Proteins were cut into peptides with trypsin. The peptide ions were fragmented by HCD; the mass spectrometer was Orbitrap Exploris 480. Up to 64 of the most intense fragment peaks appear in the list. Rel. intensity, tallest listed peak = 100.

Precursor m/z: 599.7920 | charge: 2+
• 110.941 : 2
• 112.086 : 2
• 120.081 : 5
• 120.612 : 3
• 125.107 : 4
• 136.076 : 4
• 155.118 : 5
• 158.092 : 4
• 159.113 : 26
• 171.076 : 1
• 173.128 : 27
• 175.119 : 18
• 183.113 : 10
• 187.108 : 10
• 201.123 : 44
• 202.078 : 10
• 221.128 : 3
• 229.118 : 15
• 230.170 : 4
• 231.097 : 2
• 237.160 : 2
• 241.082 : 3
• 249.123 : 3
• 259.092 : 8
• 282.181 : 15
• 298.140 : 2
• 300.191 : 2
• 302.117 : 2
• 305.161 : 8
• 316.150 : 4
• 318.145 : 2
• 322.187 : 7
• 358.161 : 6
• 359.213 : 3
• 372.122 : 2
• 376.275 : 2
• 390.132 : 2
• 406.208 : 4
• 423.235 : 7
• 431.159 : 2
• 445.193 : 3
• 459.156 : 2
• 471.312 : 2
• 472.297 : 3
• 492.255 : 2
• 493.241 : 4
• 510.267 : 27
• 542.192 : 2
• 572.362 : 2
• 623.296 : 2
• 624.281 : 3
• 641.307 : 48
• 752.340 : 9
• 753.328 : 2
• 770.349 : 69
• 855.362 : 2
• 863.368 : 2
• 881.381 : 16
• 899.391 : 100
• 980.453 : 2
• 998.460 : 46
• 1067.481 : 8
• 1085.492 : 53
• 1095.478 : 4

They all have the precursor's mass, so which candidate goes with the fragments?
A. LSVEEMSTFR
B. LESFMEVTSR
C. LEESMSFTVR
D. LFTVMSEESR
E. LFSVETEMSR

LSVEEMSTFR, labeled A. Count the b and y ions that match: 11 for A, 2 for B, 2 for C, 2 for D and 2 for E.

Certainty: 99%
What each peak is: 112.086 is imm R-NH3, 120.081 is imm F, 158.092 is y1-NH3, 159.113 is int. SV-CO, 173.128 is a2, 175.119 is y1, 183.113 is b2-H2O, 187.108 is int. SV, 201.123 is b2, 221.128 is int. TF-CO, 229.118 is int. VE, 231.097 is int. EE-CO, 241.082 is int. EE-H2O, 249.123 is int. TF, 259.092 is int. EE, 282.181 is b3-H2O, 298.140 is int. SVE-H2O, 300.191 is b3, 305.161 is y2-NH3, 316.150 is int. SVE, 322.187 is y2, 358.161 is int. VEE, 372.122 is int. EEM-H2O, 390.132 is int. EEM, 406.208 is y3-NH3, 423.235 is y3, 445.193 is int. SVEE, 492.255 is y4-H2O, 493.241 is y4-NH3, 510.267 is y4, 623.296 is y5-H2O, 624.281 is y5-NH3, 641.307 is y5, 752.340 is y6-H2O, 753.328 is y6-NH3, 770.349 is y6, 881.381 is y7-H2O, 899.391 is y7, 980.453 is y8-H2O, 998.460 is y8, 1067.481 is y9-H2O, 1085.492 is y9